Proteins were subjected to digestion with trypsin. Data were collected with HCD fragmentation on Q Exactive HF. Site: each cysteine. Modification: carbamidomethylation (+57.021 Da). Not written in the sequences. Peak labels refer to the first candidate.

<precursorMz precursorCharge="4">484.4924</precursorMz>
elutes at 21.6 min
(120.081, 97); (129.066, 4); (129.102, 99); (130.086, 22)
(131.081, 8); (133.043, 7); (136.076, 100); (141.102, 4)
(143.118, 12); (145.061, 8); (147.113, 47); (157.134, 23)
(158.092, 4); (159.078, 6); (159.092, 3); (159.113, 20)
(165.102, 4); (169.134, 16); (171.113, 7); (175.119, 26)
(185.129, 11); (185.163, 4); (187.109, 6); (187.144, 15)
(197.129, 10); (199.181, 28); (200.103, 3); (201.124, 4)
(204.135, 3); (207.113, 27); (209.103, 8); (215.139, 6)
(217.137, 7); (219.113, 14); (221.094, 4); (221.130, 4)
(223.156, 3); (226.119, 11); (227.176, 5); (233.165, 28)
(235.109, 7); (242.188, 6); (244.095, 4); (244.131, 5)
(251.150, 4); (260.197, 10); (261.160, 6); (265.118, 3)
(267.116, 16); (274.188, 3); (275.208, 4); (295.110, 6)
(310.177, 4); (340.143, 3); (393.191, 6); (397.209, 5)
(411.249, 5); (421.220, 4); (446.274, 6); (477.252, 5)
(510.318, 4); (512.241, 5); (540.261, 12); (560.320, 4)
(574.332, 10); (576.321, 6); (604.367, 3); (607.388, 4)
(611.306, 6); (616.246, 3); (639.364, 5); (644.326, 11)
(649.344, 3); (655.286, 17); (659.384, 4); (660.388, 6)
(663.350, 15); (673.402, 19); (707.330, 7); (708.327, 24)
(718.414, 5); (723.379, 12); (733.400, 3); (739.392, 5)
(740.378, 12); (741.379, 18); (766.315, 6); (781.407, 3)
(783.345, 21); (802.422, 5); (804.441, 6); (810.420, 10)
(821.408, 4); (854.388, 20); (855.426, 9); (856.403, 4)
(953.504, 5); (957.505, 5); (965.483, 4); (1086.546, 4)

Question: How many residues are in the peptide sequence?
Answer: Number of residues: 18.

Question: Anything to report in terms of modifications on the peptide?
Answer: None.

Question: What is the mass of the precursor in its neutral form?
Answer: 1933.940 Da, the result of (m/z minus 1.00728) times 4.

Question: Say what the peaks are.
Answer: y1 147.113 | y2 310.177 | y3 397.209 | y4 512.241 | y5 611.306 | y6 739.392 | y8 957.505 | y9 1086.546 | b2 145.061 | b3 244.131 | y1-H2O 129.102 | y1-NH3 130.086 | b3-H2O 226.119 | int. GAD 244.095 | int. AFKV 446.274 | imm(F) 120.081 | imm(Y) 136.076

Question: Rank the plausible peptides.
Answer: GSVAYGADKEAFKVDSYK [0.99]

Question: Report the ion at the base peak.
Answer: m/z 136.076 is assigned as imm(Y), that is, the immonium ion of tyrosine.